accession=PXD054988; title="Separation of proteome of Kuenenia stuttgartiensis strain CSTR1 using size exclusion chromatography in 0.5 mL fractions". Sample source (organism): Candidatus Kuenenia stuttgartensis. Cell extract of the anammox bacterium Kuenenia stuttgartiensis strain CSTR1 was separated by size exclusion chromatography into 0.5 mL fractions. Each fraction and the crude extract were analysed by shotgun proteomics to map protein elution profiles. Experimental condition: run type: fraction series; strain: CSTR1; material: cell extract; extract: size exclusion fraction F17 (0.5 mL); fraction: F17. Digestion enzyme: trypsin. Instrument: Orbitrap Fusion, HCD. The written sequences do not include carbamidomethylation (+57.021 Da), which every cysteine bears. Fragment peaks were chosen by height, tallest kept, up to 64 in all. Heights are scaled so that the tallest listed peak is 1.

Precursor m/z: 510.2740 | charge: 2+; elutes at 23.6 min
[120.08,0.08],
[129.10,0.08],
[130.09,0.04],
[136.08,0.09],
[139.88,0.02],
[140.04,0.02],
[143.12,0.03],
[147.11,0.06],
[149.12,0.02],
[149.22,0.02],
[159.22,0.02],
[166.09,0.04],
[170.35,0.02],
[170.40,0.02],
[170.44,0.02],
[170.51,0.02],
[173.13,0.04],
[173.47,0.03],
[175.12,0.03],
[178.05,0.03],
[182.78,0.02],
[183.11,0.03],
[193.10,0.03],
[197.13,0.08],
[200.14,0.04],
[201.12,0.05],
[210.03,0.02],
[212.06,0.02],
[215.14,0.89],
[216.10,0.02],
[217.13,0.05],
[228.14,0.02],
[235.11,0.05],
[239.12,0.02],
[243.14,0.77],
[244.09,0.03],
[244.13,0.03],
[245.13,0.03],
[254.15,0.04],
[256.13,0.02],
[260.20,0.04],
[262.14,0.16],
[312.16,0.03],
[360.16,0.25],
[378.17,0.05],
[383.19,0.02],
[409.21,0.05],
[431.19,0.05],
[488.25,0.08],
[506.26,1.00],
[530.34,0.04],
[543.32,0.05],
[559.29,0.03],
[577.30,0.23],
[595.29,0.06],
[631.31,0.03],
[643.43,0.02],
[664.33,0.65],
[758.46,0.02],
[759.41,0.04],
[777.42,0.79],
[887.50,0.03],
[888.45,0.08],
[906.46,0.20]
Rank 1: LEISAPFDK
Estimated probability: 99%
Chemical formula: C47H74N10O15; Precursor mass error: -0.1 ppm; Intensity explained: 82%; Species: Kuenenia stuttgartiensis; Neutral mass: 1018.533 Da; Peptide ends: one end was not made by the enzyme; Residues whose order the peaks leave open: none
Peak annotations:
y1 147.11
y2 262.14
y3 409.21
y4 506.26
y5 577.30
y6 664.33
y7 777.42
y8 906.46
b2 243.14
y1-H2O 129.10
y1-NH3 130.09
y2-H2O 244.13
y4-H2O 488.25
y5-H2O 559.29
y7-H2O 759.41
y8-H2O 888.45
a2 215.14
int IS-CO 173.13
int IS-H2O 183.11
int IS 201.12
int PF-CO 217.13
int PF 245.13
int SAP 256.13
int PFD 360.16
int APFD 431.19
F immonium 120.08